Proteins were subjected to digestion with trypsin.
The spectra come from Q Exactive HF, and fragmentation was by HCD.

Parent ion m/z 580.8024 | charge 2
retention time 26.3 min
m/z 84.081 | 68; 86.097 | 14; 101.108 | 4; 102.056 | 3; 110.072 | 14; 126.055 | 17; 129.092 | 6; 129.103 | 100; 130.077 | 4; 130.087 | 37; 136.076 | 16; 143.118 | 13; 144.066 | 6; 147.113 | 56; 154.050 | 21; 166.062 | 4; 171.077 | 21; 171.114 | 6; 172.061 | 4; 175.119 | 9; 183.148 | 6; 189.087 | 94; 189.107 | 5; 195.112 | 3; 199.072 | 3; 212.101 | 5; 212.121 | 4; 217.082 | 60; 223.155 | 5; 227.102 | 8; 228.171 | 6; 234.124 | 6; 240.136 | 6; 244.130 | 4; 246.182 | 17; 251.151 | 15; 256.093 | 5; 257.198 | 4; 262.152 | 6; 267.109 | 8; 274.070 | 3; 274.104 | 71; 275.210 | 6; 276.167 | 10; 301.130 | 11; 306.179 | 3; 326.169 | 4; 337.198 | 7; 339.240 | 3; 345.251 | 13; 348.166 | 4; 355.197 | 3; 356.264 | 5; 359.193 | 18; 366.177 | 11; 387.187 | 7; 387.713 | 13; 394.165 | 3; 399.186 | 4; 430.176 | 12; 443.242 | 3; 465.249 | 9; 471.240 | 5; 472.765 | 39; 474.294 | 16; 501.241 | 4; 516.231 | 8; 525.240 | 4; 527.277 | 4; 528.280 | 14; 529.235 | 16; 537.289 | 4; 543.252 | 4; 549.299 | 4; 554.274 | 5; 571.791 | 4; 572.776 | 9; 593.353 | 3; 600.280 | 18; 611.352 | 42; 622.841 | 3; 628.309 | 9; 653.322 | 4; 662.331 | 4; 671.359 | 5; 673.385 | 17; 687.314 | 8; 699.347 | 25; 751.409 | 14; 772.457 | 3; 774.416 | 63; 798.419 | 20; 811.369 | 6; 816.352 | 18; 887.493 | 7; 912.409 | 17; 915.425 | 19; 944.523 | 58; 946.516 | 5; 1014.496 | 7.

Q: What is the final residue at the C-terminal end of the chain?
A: K = lysine.

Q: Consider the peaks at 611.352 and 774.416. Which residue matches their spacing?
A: The distance between the peaks is 163.064, which fits the residue mass of tyrosine (Y), 163.063.

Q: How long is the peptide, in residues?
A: The peptide has 10 residues.

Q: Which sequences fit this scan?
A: SEGLYHEVVK
Probability correct: 99%

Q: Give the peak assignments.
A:
ion	m/z
y1-H2O	129.103
a2	189.087
b3	274.104
immonium K-NH3	84.081
y6	774.416
b2	217.082
y8	944.523
y1	147.113
y5	611.352
y8++	472.765
y1-NH3	130.087
b8	915.425
a4	359.193
b7	816.352
y2	246.182
y4	474.294
immonium Y	136.076
immonium H	110.072
immonium L/I	86.097
y9-H2O++	528.280
int. GL-CO	143.118
y3	345.251
y6++	387.713
int. YHE	430.176
int. HEV	366.177
int. YH	301.130
int. HEVV	465.249
int. HE	267.109
b6	687.314
y7	887.493
b4	387.187
b9	1014.496
y2-H2O	228.171
int. GL	171.114
b3-H2O	256.093
int. GLYH	471.240
p-H2O++	571.791
y9++	537.289
immonium K	101.108
int. HEV-H2O	348.166
y5++	306.179
immonium E	102.056
b2-H2O	199.072

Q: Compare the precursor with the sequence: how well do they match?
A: Compared with the calculated m/z (580.8009), the error amounts to +2.5 ppm.